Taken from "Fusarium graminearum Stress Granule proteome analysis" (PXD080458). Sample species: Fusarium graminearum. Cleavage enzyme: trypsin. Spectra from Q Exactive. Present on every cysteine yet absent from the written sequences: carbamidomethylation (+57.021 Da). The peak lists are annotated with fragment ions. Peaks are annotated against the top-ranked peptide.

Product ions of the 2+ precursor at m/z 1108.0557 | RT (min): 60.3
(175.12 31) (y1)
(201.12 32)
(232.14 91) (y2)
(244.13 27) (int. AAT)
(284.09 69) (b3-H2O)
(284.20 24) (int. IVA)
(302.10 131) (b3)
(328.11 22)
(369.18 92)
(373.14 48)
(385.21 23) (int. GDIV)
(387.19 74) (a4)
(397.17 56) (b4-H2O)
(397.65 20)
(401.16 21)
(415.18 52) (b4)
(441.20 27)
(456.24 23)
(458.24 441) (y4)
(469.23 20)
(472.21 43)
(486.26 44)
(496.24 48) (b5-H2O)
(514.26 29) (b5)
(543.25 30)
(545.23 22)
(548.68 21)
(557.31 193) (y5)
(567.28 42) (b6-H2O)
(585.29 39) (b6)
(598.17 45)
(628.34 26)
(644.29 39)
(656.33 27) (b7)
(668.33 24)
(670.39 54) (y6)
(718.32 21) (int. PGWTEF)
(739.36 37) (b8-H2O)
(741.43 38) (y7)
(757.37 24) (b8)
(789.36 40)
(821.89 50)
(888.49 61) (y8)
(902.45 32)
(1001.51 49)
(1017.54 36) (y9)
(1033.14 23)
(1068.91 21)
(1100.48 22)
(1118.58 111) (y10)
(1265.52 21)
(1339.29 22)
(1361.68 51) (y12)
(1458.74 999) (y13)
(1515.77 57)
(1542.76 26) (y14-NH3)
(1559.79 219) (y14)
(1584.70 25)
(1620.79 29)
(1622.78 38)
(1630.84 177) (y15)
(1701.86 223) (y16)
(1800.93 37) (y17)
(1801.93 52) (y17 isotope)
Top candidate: EGDIVAATPGWTEFAIVPEGR
How sure: near certain
PTMs: none; Formula: C100H151N25O32; Error: +0.5 ppm; Cleavages seen: 16 of 20; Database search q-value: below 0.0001; Protein's organism: Gibberella zeae; Measured neutral mass: 2214.097 Da